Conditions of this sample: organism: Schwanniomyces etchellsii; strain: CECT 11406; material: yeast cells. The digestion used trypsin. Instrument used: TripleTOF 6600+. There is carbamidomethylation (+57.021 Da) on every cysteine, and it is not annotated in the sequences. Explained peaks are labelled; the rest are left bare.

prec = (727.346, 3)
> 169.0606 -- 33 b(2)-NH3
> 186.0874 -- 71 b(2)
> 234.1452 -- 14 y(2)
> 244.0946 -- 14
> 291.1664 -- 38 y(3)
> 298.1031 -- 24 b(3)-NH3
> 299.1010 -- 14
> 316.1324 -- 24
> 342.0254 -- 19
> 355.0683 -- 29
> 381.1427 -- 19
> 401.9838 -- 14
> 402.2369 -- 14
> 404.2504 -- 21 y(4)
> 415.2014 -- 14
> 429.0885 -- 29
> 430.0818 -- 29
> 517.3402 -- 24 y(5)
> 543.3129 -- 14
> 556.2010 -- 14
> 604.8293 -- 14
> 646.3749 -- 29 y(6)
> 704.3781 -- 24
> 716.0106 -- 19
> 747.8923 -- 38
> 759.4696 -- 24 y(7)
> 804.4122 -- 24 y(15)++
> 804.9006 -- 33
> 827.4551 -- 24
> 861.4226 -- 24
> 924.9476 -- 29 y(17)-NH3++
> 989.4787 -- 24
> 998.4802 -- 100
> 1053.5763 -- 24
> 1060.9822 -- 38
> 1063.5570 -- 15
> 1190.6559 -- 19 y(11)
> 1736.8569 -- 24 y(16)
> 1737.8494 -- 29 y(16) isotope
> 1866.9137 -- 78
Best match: ANEEENSSEKSSELELIGSK - confident
Modified residues: none; Molecular formula: C88H146N24O40; Theoretical neutral mass: 2179.0128 Da; Share of listed intensity explained: 36%; Bonds covered: 10 of 19; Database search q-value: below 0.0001; Observed mass: 2179.016 Da